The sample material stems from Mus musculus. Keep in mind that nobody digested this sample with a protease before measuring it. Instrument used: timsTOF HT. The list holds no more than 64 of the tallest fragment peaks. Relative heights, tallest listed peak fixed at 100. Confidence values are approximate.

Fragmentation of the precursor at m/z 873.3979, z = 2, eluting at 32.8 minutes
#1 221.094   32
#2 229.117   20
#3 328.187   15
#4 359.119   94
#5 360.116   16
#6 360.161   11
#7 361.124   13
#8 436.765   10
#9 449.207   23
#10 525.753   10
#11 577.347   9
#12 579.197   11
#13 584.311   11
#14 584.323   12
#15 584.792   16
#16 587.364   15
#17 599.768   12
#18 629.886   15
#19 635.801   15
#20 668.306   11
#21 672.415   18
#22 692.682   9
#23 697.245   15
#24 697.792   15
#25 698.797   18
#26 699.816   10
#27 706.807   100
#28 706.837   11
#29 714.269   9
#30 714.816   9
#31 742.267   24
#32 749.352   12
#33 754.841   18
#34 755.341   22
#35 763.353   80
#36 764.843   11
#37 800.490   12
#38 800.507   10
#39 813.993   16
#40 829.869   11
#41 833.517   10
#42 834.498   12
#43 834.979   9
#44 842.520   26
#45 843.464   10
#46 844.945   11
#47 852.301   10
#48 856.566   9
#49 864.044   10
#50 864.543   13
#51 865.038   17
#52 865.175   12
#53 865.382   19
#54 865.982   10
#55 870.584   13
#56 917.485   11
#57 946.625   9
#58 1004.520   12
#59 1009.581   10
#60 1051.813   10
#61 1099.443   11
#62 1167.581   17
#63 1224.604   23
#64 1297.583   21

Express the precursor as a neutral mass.
1744.781 Da = 2 × (m/z − 1.00728).

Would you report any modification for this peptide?
No modifications to list.

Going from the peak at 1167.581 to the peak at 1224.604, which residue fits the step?
The gap is 57.023, which matches glycine (G), residue mass 57.021.

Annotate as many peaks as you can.
y2 at 221.094, DL internal at 229.117, VDL internal at 328.187, b3 at 359.119, DLM internal at 360.161, y4 at 449.207, b5 at 579.197, b12++ at 706.807, a6 at 714.269, b6 at 742.267, b13-NH3++ at 754.841, b13-NH3++ isotope at 755.341, b13++ at 763.353, y8 at 917.485, y9 at 1004.520, b9 at 1099.443, y10 at 1167.581, y11 at 1224.604, b11 at 1297.583

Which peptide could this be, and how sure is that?
#1 DNEYGYSNRVVDLMA (prob. 0.99)

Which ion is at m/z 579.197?
At m/z 579.197: b5, corresponding to the first 5 residues (DNEYG), charge 1+.